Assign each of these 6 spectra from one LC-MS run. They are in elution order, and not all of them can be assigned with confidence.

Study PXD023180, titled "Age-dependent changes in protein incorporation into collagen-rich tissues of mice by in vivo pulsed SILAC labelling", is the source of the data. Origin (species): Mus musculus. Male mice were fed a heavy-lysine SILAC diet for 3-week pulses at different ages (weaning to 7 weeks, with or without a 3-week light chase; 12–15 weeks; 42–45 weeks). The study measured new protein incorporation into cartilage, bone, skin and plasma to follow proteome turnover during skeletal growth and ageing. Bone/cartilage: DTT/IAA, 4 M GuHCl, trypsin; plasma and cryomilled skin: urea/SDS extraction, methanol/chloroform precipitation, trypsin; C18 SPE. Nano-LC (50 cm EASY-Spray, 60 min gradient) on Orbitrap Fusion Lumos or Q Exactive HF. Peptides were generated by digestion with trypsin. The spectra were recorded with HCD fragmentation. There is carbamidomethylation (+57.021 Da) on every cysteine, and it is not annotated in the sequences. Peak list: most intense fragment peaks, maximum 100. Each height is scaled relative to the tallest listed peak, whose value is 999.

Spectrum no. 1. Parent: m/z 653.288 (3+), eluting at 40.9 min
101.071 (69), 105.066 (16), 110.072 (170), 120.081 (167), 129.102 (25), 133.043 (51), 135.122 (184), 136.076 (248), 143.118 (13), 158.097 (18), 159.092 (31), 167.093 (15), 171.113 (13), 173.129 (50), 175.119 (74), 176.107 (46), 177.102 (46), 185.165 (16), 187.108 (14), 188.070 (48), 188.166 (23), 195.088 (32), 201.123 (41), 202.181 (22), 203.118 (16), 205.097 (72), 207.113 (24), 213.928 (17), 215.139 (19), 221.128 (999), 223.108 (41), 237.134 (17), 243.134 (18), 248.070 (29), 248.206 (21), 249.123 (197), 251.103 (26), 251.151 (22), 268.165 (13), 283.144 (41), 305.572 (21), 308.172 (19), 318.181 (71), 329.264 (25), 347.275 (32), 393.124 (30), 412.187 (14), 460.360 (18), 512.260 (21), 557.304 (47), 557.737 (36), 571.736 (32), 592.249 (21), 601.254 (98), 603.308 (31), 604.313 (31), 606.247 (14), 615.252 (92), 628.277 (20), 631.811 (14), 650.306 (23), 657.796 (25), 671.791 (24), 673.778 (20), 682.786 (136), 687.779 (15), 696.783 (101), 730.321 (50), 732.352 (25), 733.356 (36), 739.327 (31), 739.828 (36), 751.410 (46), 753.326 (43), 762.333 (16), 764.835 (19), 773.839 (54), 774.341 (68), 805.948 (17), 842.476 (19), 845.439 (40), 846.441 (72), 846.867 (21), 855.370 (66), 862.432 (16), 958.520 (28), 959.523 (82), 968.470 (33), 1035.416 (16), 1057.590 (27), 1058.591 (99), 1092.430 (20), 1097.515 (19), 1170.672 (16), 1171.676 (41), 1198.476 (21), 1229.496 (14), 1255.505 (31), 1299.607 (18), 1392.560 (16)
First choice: TFYSCTTEGRQDGHLW
ID confidence: 0.99
Monoisotopic mass: 1956.8425 Da
Precursor neutral mass: 1956.842 Da
Specificity: one end was not made by the enzyme
Order not shown by the fragments: T1-F2, G9-D12, G13-H14
Ions assigned:
y1: 205.097
y2: 318.181
y4: 512.260
y8: 968.470
y9: 1097.515
y11: 1299.607
y11^2: 650.306
y12^2: 730.321
y13^2: 773.839
y14^2: 855.370
b2: 249.123
b3: 412.187
y13-H2O^2: 764.835
a2: 221.128
int. GH-CO: 167.093
int. GH: 195.088
int. YS-CO: 223.108
int. SC: 248.070
int. YS: 251.103
int. HL: 251.151
int. GHL: 308.172
immonium Q: 101.071
immonium H: 110.072
immonium F: 120.081
immonium C(cam): 133.043
immonium Y: 136.076
immonium W: 159.092
y13^2 M+1: 774.341

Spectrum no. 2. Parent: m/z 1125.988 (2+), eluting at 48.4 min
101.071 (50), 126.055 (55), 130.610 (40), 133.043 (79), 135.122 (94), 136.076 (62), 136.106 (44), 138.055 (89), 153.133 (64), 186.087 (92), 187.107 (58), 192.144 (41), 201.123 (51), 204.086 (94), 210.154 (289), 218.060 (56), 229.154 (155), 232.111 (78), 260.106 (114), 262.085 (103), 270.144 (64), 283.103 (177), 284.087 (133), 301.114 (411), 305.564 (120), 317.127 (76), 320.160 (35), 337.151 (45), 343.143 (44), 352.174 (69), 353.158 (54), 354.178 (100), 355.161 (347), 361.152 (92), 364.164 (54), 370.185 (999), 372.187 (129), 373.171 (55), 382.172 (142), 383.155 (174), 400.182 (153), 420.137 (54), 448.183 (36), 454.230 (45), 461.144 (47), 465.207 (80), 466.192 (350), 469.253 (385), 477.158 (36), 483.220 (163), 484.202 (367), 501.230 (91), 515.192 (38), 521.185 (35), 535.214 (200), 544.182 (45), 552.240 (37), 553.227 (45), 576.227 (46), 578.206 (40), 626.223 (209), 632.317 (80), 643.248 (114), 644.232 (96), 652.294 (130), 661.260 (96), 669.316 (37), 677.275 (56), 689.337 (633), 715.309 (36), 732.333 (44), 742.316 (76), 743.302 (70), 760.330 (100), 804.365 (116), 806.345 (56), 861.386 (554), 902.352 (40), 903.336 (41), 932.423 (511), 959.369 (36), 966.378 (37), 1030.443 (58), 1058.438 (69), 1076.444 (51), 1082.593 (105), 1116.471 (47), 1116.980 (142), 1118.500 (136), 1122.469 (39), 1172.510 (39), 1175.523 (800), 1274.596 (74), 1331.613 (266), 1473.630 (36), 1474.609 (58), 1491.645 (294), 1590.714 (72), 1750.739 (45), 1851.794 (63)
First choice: QGDVTCVCGVGWAGDGYVCGK(+6)
ID confidence: 0.99
Monoisotopic mass: 2249.9599 Da
Precursor neutral mass: 2249.961 Da
Order not shown by the fragments: Q1-G2
Ions assigned:
y1: 153.133
y2: 210.154
y3: 370.185
y4: 469.253
y5: 632.317
y6: 689.337
y7: 804.365
y8: 861.386
y9: 932.423
y10: 1118.500
y11: 1175.523
y12: 1274.596
y13: 1331.613
y14: 1491.645
y15: 1590.714
y16: 1750.739
y17: 1851.794
b2: 186.087
b3: 301.114
b4: 400.182
b5: 501.230
b6: 661.260
b7: 760.330
b10: 1076.444
y1-H2O: 135.122
y1-NH3: 136.106
y2-H2O: 192.144
y3-H2O: 352.174
y3-NH3: 353.158
y14-H2O: 1473.630
y14-NH3: 1474.609
b3-H2O: 283.103
b3-NH3: 284.087
b4-H2O: 382.172
b4-NH3: 383.155
b5-H2O: 483.220
b5-NH3: 484.202
b6-H2O: 643.248
b6-NH3: 644.232
b7-H2O: 742.316
b7-NH3: 743.302
b8-H2O: 902.352
b8-NH3: 903.336
b9-H2O: 959.369
b10-H2O: 1058.438
a1: 101.071
a4: 372.187
a7: 732.333
precursor-H2O^2: 1116.980
int. VT: 201.123
int. CG: 218.060
int. CV-CO: 232.111
int. CV: 260.106
int. TC: 262.085
int. VCG: 317.127
int. GYV: 320.160
int. VTC-H2O: 343.143
int. VTC: 361.152
int. GDVT: 373.171
int. CVC: 420.137
int. CVCG: 477.158
int. TCVC: 521.185
immonium C(cam): 133.043
immonium Y: 136.076

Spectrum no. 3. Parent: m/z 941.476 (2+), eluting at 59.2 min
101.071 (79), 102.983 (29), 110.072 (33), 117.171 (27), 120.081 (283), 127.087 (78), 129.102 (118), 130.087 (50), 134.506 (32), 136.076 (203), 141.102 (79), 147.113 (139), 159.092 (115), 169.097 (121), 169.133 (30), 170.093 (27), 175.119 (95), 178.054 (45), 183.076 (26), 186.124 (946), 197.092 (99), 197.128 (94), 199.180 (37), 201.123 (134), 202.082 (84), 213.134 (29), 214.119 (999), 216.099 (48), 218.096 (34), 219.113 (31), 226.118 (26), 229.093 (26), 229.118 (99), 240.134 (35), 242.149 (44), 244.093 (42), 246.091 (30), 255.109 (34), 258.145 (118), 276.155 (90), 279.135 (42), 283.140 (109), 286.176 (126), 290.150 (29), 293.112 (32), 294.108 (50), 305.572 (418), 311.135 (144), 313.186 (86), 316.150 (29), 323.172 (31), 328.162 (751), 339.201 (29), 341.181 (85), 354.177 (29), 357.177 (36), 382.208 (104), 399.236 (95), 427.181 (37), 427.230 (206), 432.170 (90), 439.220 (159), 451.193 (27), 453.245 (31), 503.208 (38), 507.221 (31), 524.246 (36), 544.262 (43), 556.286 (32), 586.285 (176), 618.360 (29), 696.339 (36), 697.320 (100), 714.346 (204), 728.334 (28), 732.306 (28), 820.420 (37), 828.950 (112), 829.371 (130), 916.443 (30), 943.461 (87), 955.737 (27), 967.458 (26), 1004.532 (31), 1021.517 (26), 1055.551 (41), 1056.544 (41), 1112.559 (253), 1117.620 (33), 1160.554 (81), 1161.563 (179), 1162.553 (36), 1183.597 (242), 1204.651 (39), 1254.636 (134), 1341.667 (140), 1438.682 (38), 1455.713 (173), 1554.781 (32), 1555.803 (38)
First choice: NVNVNSAAGLLDQFYEK
ID confidence: 0.90
Monoisotopic mass: 1880.9268 Da
Precursor neutral mass: 1880.937 Da
Specificity: one end was not made by the enzyme
Order not shown by the fragments: N1-V2
Ions assigned:
y1: 147.113
y2: 276.155
y3: 439.220
y4: 586.285
y5: 714.346
y6: 829.371
y8: 1055.551
y9: 1112.559
y10: 1183.597
y11: 1254.636
y12: 1341.667
y13: 1455.713
y14: 1554.781
b2: 214.119
b3: 328.162
b4: 427.230
y1-H2O: 129.102
y1-NH3: 130.087
y2-H2O: 258.145
y5-H2O: 696.339
y5-NH3: 697.320
y13-NH3: 1438.682
b2-NH3: 197.092
b3-NH3: 311.135
b5-NH3: 524.246
a2: 186.124
a4: 399.236
int. LD-CO: 201.123
int. NS: 202.082
int. DQ-CO: 216.099
int. LD: 229.118
int. AGL: 242.149
int. DQ: 244.093
int. YE: 293.112
int. VNV: 313.186
int. LDQ: 357.177
immonium Q: 101.071
immonium F: 120.081
immonium Y: 136.076

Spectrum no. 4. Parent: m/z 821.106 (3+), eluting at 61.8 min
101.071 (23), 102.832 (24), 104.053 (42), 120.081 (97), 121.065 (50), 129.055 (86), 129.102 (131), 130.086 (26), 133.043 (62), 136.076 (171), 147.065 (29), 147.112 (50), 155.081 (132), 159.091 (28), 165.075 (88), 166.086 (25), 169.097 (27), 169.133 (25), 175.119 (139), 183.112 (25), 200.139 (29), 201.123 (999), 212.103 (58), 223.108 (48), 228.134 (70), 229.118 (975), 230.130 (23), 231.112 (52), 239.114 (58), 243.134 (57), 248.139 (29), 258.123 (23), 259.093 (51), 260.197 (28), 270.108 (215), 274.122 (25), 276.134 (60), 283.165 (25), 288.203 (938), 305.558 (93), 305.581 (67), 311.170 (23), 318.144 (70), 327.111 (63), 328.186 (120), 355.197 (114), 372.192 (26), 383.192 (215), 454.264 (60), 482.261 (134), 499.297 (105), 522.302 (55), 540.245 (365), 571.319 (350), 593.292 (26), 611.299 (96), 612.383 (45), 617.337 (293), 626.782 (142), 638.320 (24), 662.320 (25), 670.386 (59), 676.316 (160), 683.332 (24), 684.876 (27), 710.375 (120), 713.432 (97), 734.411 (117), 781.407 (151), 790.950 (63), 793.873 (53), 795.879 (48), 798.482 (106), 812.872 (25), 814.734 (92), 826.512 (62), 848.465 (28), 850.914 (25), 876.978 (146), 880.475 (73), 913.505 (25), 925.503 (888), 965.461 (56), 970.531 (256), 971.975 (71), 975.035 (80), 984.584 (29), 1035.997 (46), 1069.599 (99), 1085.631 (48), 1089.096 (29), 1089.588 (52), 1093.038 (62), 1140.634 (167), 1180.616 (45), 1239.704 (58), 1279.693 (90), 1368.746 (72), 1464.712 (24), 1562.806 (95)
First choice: VSTMWRGFPN(deam)VVTSAITLPNIR as its M+1 isotope
ID confidence: 0.50
Also possible: VSTMWRGFPNVVTSAITLPNIR as its M+2 isotope (0.35)
A deamidated peptide is hard to tell from a heavier isotope of the unmodified one.
Precursor neutral mass: 2460.296 Da (M+1 peak)
Ions assigned, assuming the first:
y1: 175.119
y2: 288.203
y4: 499.297
y5: 612.383
y6: 713.432
y7: 826.512
y9: 984.584
y10: 1085.631
b8: 965.461
b2-H2O: 169.097
immonium M: 104.053
immonium F: 120.081
immonium W: 159.091

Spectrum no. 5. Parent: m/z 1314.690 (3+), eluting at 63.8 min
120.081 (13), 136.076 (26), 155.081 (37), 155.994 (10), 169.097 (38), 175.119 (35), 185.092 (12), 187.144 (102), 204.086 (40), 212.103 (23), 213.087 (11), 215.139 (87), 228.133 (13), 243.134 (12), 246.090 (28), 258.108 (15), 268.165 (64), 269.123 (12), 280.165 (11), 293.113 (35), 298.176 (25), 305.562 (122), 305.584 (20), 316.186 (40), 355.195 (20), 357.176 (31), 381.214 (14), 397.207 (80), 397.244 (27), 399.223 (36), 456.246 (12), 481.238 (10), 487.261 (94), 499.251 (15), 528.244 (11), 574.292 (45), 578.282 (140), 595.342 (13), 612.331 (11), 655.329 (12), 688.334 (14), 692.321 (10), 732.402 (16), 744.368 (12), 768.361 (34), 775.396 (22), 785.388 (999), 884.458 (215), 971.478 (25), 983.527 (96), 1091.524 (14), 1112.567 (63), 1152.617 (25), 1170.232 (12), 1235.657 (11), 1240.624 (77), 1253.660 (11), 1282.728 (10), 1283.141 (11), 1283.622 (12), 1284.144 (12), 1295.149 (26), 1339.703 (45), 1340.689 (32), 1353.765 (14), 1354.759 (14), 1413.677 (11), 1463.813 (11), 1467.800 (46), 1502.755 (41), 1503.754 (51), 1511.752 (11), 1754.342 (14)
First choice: TITPSLVEELKAANPDFPAVSSGIYVQEVVPNSPSQR as its M+2 isotope
ID confidence: 0.90
Monoisotopic mass: 3939.0266 Da
Precursor neutral mass: 3941.048 Da (M+2 peak)
Order not shown by the fragments: T1-I2, P4-A12, P15-I24, P34-Q36
Ions assigned:
y1: 175.119
y4: 487.261
y5: 574.292
y6: 688.334
y7: 785.388
y8: 884.458
y9: 983.527
y10: 1112.567
y11: 1240.624
y12: 1339.703
y13: 1502.755
b2: 215.139
b3: 316.186
b12: 1282.728
b13: 1353.765
b14: 1467.800
y7-NH3: 768.361
b3-H2O: 298.176
b6-H2O: 595.342
a2: 187.144
int. PA: 169.097
int. PS: 185.092
int. NP: 212.103
int. PD: 213.087
int. VQ: 228.133
int. EL: 243.134
int. QE: 258.108
int. PAV: 268.165
int. PAVS: 355.195
int. VQE: 357.176
int. PSLV: 397.244
int. ITPS: 399.223
int. VQEV: 456.246
int. PAVSSG: 499.251
int. PDFPA: 528.244
int. PSLVEE: 655.329
immonium F: 120.081
immonium Y: 136.076
b13 M+1: 1354.759
y13 M+1: 1503.754

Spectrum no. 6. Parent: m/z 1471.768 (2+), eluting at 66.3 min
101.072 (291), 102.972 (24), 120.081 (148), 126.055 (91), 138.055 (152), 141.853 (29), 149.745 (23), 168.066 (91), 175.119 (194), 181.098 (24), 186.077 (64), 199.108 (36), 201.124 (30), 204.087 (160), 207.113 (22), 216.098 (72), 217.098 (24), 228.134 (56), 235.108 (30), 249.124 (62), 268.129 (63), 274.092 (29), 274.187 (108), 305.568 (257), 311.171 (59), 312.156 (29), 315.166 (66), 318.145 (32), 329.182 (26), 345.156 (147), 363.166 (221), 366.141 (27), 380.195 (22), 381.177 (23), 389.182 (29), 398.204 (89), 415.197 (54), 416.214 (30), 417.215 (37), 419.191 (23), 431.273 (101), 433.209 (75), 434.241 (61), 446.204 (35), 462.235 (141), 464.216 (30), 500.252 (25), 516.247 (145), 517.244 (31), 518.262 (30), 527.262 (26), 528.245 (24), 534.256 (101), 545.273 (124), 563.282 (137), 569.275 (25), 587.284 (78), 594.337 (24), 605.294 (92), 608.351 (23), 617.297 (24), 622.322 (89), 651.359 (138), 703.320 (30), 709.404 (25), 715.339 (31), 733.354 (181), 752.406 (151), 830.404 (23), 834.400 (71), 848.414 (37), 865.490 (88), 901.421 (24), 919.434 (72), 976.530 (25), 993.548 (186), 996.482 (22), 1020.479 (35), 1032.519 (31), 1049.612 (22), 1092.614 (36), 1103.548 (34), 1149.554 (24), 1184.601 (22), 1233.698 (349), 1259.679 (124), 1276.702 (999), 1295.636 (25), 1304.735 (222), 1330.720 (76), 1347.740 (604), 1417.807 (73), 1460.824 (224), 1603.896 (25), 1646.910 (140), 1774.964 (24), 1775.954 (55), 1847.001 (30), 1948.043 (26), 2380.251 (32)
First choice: FSQVTPTSFTAQWIAPSVQ(deam)LTGYRVR as its M+1 isotope
ID confidence: 0.90
Monoisotopic mass: 2940.5134 Da
Precursor neutral mass: 2941.521 Da (M+1 peak)
Order not shown by the fragments: F1-S2, P6-S8, F9-A11, P16-S17, Q19-R24
Ions assigned:
y1: 175.119
y2: 274.187
y8: 993.548
y9: 1092.614
y11: 1276.702
y12: 1347.740
y13: 1460.824
y14: 1646.910
y15: 1774.964
b2: 235.108
b3: 363.166
b4: 462.235
b5: 563.282
b8: 848.414
b12: 1295.636
y8-NH3: 976.530
y11-NH3: 1259.679
y12-NH3: 1330.720
b2-H2O: 217.098
b3-H2O: 345.156
b5-H2O: 545.273
b8-H2O: 830.404
b11-H2O: 1149.554
a2: 207.113
a4: 434.241
int. TP-H2O: 181.098
int. TP: 199.108
int. VT: 201.124
int. SQ: 216.098
int. QV: 228.134
int. FT: 249.124
int. QVT-H2O: 311.171
int. SQV: 315.166
int. QVT: 329.182
int. SQVT: 416.214
int. PTSF: 433.209
int. PTSFT: 534.256
int. PTSFTA: 605.294
immonium Q: 101.072
immonium F: 120.081
y15 M+1: 1775.954